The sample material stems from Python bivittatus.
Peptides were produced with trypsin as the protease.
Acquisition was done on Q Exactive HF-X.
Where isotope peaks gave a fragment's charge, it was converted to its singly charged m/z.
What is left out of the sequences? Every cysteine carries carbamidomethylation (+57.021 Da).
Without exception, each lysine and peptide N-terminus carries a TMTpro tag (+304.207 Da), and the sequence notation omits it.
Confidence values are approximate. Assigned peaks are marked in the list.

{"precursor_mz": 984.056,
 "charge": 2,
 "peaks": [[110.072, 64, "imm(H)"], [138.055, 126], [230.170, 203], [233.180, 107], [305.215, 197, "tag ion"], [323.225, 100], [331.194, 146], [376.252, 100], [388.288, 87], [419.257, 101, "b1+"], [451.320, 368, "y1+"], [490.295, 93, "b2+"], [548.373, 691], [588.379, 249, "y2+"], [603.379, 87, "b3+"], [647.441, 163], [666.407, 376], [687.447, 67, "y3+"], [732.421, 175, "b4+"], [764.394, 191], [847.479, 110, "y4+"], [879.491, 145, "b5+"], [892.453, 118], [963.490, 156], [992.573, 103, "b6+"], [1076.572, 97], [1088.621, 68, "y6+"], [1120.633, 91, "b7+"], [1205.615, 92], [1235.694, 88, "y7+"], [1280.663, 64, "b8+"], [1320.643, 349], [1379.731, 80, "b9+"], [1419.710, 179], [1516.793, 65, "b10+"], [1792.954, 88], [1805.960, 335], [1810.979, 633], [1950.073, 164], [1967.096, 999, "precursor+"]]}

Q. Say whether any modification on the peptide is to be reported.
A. None to report.

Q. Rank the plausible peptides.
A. NALEFLQCVHK, probability 99%

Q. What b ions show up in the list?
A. b1, b2, b3, b4, b5, b6, b7, b8, b9 and b10.

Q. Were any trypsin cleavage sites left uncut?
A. Zero.

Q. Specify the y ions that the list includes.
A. y1, y2, y3, y4, y6 and y7.

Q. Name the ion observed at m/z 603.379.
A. mz=603.379; ion=b3+; description=the first 3 residues (NAL), charge 1+